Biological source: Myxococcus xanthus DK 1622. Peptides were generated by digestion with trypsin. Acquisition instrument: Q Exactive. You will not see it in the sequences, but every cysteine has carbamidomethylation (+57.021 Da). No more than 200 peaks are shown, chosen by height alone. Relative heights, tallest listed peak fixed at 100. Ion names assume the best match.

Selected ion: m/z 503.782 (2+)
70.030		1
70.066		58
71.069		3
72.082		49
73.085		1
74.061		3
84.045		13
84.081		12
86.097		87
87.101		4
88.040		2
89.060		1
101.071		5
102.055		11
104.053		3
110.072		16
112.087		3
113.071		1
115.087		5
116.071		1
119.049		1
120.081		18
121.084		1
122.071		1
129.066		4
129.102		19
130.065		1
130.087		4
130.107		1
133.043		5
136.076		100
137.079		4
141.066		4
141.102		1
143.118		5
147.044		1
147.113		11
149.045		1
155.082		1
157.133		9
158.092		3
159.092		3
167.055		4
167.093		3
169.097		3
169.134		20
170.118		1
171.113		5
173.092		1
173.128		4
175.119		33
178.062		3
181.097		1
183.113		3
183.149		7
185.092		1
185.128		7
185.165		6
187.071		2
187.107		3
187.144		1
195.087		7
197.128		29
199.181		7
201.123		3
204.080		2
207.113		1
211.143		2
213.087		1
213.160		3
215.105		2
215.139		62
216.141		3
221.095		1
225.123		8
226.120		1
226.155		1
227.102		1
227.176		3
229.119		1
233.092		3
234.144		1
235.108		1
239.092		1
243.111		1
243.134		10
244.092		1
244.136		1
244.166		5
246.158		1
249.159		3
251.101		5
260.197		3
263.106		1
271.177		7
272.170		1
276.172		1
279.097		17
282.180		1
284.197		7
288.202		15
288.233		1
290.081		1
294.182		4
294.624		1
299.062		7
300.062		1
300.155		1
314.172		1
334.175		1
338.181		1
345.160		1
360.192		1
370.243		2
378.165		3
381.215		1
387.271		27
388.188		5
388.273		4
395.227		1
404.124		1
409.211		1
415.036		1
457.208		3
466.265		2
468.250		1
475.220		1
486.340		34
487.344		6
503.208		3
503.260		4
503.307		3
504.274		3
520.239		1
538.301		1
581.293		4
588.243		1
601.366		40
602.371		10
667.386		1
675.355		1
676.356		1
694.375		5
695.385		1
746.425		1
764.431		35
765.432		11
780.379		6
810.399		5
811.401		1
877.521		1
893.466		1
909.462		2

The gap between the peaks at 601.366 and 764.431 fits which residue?
A residue mass of 163.063, that of tyrosine (Y), matches the observed gap of 163.065.

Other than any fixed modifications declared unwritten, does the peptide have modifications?
Negative.

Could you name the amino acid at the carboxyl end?
It is arginine (R).

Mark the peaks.
y1 at 175.119, y2 at 288.202, y3 at 387.271, y4 at 486.340, y5 at 601.366, y6 at 764.431, y7 at 877.521, b2 at 243.134, y1-NH3 at 158.092, y2-NH3 at 271.177, y3-NH3 at 370.243, y6-H2O at 746.425, b2-H2O at 225.123, b3-H2O at 388.188, a1 at 102.055, a2 at 215.139, int VL-CO at 185.165, int VL at 213.160, int YD-CO at 251.101, int YD at 279.097, int DVV at 314.172, int YDV at 378.165, imm V at 72.082, imm E-H2O at 84.045, imm L/I at 86.097, imm D at 88.040, imm R-NH3 at 112.087, imm Y at 136.076, imm V 13C at 73.085, imm L/I 13C at 87.101, imm Y 13C at 137.079, a2 13C at 216.141, b2 13C at 244.136, y3 13C at 388.273, y4 13C at 487.344, y5 13C at 602.371, y6 13C at 765.432

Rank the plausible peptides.
ELYDVVLR, probability 0.99
Apparently also in the isolation window: ALCENQVIDATFK (3+), giving y1 at 147.113, b2 at 185.128, y2 at 294.182, b3 at 345.160, y3 at 395.227, y4 at 466.265, y5 at 581.293, b5 at 588.243, y6 at 694.375